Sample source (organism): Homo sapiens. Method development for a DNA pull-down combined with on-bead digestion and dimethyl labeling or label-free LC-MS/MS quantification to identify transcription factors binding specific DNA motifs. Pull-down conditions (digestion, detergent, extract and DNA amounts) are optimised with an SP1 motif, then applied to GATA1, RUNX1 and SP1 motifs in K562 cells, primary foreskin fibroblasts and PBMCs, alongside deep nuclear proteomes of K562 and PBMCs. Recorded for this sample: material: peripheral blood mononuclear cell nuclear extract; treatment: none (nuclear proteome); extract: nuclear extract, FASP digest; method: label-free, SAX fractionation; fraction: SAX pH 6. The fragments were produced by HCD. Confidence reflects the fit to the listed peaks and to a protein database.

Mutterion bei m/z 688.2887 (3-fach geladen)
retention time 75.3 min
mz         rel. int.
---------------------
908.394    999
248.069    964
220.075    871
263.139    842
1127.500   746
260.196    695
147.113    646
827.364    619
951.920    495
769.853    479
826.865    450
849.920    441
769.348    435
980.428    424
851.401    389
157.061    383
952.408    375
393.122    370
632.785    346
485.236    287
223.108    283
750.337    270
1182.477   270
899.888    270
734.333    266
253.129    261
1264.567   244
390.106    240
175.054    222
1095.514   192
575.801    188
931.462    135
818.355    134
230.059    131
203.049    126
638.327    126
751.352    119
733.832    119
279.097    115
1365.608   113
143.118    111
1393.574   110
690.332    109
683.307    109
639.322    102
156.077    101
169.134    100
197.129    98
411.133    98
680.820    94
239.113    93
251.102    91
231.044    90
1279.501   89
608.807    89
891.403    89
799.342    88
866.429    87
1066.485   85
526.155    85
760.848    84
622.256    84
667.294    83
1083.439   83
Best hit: C(cam)SYDATTHFETTC(cam)NDIK
Estimated confidence: 0.99
Monoisotopic mass: 2061.8408 Da
Bonds covered: 13 of 16
Taxon: Homo sapiens
Observed mass: 2061.844 Da
Annotation: 147.11 is y1+, 220.08 is a2+, 223.11 is int SY-CO, 230.06 is b2-H2O+, 239.11 is int TH, 248.07 is b2+, 251.10 is int SY, 260.20 is y2+, 279.10 is int YD, 390.11 is int C(cam)ND, 393.12 is b3-H2O+, 411.13 is b3+, 526.16 is b4+, 632.79 is y10++, 683.31 is y11++, 733.83 is y12++, 750.34 is y6+, 769.35 is y13++, 769.85 is y13++ iso1, 818.36 is y14-NH3++, 826.87 is y14++, 827.36 is y14++ iso1, 851.40 is y7+, 899.89 is y15-NH3++, 908.39 is y15++, 951.92 is y16++, 980.43 is y8+, 1127.50 is y9+, 1264.57 is y10+, 1365.61 is y11+